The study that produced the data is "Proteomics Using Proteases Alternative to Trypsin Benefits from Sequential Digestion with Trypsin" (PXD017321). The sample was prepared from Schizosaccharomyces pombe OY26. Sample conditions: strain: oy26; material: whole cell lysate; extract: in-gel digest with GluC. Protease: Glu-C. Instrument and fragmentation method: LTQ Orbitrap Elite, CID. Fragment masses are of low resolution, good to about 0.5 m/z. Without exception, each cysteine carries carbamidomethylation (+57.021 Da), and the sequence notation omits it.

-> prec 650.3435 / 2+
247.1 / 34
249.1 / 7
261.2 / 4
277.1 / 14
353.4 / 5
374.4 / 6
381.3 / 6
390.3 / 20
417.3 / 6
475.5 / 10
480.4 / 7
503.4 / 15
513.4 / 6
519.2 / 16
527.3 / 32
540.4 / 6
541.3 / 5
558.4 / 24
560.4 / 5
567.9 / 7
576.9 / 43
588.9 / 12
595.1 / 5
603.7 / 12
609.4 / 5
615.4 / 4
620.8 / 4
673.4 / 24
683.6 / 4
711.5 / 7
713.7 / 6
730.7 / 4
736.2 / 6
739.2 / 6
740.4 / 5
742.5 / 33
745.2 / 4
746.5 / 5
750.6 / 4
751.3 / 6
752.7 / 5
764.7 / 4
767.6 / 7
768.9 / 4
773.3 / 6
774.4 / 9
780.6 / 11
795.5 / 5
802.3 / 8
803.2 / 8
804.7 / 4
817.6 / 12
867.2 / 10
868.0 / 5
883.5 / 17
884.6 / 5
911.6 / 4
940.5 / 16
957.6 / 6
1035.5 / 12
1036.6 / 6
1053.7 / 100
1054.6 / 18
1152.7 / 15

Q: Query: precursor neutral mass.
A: The neutral mass is 1298.672 Da, from (m/z − 1.00728) × 2.

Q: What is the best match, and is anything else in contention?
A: IQTSQDPLGIVE (high)

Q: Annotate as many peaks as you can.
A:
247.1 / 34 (y2)
249.1 / 7 (unknown)
261.2 / 4 (unknown)
277.1 / 14 (unknown)
353.4 / 5 (unknown)
374.4 / 6 (unknown)
381.3 / 6 (unknown)
390.3 / 20 (unknown)
417.3 / 6 (y4)
475.5 / 10 (unknown)
480.4 / 7 (unknown)
503.4 / 15 (unknown)
513.4 / 6 (unknown)
519.2 / 16 (unknown)
527.3 / 32 (unknown)
540.4 / 6 (b5-H2O)
541.3 / 5 (unknown)
558.4 / 24 (b5)
560.4 / 5 (unknown)
567.9 / 7 (unknown)
576.9 / 43 (unknown)
588.9 / 12 (unknown)
595.1 / 5 (unknown)
603.7 / 12 (unknown)
609.4 / 5 (y6-H2O)
615.4 / 4 (unknown)
620.8 / 4 (unknown)
673.4 / 24 (b6)
683.6 / 4 (unknown)
711.5 / 7 (unknown)
713.7 / 6 (unknown)
730.7 / 4 (unknown)
736.2 / 6 (unknown)
739.2 / 6 (unknown)
740.4 / 5 (unknown)
742.5 / 33 (y7)
745.2 / 4 (unknown)
746.5 / 5 (unknown)
750.6 / 4 (unknown)
751.3 / 6 (unknown)
752.7 / 5 (unknown)
764.7 / 4 (unknown)
767.6 / 7 (unknown)
768.9 / 4 (unknown)
773.3 / 6 (unknown)
774.4 / 9 (unknown)
780.6 / 11 (unknown)
795.5 / 5 (unknown)
802.3 / 8 (unknown)
803.2 / 8 (unknown)
804.7 / 4 (unknown)
817.6 / 12 (unknown)
867.2 / 10 (unknown)
868.0 / 5 (unknown)
883.5 / 17 (b8)
884.6 / 5 (b8+i)
911.6 / 4 (unknown)
940.5 / 16 (b9)
957.6 / 6 (y9)
1035.5 / 12 (b10-H2O)
1036.6 / 6 (unknown)
1053.7 / 100 (b10)
1054.6 / 18 (b10+i)
1152.7 / 15 (b11)

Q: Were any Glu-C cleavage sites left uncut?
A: Zero.

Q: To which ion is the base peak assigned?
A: m/z 1053.7 corresponds to b10, i.e. the first 10 residues (IQTSQDPLGI), charge 1+.